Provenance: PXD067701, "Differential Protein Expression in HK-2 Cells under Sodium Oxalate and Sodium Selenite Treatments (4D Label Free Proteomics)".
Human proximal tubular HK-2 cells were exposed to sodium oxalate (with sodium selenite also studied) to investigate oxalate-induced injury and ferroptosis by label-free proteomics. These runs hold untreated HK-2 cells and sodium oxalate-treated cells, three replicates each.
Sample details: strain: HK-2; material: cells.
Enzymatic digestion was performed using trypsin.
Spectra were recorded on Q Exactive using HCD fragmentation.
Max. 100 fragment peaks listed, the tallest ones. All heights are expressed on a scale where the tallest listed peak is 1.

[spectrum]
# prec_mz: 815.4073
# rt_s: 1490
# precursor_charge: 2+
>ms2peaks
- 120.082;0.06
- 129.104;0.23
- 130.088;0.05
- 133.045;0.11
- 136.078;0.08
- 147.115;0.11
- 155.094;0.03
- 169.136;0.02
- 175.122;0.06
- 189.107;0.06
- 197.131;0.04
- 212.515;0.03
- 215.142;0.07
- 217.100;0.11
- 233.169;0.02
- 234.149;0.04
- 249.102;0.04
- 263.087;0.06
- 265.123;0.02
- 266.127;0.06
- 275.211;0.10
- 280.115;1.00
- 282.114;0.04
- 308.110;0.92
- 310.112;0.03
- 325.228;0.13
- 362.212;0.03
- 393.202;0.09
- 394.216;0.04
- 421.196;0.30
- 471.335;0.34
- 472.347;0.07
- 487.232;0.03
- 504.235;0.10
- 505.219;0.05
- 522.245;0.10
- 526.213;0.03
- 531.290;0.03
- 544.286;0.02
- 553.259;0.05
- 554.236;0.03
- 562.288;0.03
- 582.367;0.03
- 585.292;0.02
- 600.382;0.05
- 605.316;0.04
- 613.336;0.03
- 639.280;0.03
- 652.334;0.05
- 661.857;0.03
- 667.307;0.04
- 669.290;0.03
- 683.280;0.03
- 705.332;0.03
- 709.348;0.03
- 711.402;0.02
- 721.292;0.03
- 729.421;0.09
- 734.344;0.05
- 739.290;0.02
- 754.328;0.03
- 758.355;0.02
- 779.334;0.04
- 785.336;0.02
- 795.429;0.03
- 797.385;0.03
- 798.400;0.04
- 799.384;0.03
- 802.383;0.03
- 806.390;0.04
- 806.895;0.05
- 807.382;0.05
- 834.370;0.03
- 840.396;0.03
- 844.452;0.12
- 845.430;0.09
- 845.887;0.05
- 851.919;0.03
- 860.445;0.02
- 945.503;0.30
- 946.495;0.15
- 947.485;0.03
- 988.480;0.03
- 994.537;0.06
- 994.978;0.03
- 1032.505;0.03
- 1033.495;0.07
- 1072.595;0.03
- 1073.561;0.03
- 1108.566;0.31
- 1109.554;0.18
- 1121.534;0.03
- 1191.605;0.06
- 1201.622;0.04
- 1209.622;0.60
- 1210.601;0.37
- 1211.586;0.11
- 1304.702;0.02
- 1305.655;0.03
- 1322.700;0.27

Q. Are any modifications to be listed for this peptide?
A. Yes, modified as follows: carbamidomethylation on C1.

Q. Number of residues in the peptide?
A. 13 residues.

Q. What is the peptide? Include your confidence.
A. {"C(cam)FITYTDEEPVKK": "99%"}

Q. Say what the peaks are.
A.
ion	m/z
immonium F	120.082
y1-H2O	129.104
y1-NH3	130.088
a1	133.045
immonium Y	136.078
y1	147.115
int(PV-CO)	169.136
int(PV)	197.131
int(IT)	215.142
int(TY)	265.123
y2	275.211
a2	280.115
b2	308.110
int(PVK)	325.228
int(FIT)	362.212
a3	393.202
b3	421.196
y4	471.335
b4-H2O	504.235
b4	522.245
y5-H2O	582.367
y5	600.382
y10^2	605.316
y11^2	661.857
y6	729.421
parent-NH3^2	806.895
y7	844.452
y8	945.503
y9	1108.566
y10-H2O	1191.605
y10	1209.622
y11-H2O	1304.702
y11	1322.700

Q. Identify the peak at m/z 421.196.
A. The signal at m/z 421.196 is annotated b3: the first 3 residues (CFI), charge 1+.